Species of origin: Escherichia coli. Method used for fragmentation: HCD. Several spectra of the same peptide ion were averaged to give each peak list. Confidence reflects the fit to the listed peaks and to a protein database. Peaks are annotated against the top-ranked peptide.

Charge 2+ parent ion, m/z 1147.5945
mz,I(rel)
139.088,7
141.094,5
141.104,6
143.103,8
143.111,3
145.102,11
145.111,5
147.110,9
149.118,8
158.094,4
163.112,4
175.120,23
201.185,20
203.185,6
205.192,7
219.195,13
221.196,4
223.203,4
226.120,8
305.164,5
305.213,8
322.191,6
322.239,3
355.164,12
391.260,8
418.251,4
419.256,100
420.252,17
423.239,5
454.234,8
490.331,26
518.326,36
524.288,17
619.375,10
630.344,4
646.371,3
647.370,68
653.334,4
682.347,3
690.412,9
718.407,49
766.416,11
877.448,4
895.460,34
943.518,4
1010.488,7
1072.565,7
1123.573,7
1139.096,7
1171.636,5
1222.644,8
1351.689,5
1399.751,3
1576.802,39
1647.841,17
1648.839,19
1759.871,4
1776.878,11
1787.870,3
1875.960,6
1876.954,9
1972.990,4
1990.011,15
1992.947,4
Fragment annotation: y1 +R = 175.120, y2 +F = 322.191, y3 +T = 423.239, y4 +T = 524.288, y5 +E = 653.334, y6 +L = 766.416, y7 +E = 895.460, y8 +D = 1010.488, y9 +I = 1123.573, y10 +V = 1222.644, y11 +E = 1351.689, y13 +PQ = 1576.802, y14 +A = 1647.841, y15 +E = 1776.878, y16 +V = 1875.960, b1 +(itraq8)-N = 419.256, b2 +V = 518.326, b3 +E = 647.370, b4 +A = 718.407, b6 +PQ = 943.518, b7 +E = 1072.565, b8 +V = 1171.636, b10 +ID = 1399.751, y1-NH3 = 158.094, y2-NH3 = 305.164, y7-H2O = 877.448, y15-NH3 = 1759.871, b3-NH3 = 630.344, a1 = 391.260, a2 = 490.331, a3 = 619.375, a4 = 690.412, precursor-NH3²⁺ = 1139.096, internal PQ = 226.120, internal PQE = 355.164, internal PQEV = 454.234, internal PQEVID = 682.347, cleaved tag = 305.213, b1 M+1 = 420.252, y14 M+1 = 1648.839, y16 M+1 = 1876.954
Interpretation: (itraq8)-NVEAPQEVIDELETTFR (firm, 99%)
Mods: an iTRAQ 8-plex tag on the N-terminus
Chemical formula: C93[13C]7H160N25[15N]O35
Theoretical neutral mass: 2293.1745 Da
Matched intensity: 80%
Backbone bonds with an ion: 15 of 16
Protein match: Small ribosomal subunit protein bS6 (rpsF, P02358)
Location: 63-79
Order not shown by the fragments: P5-Q6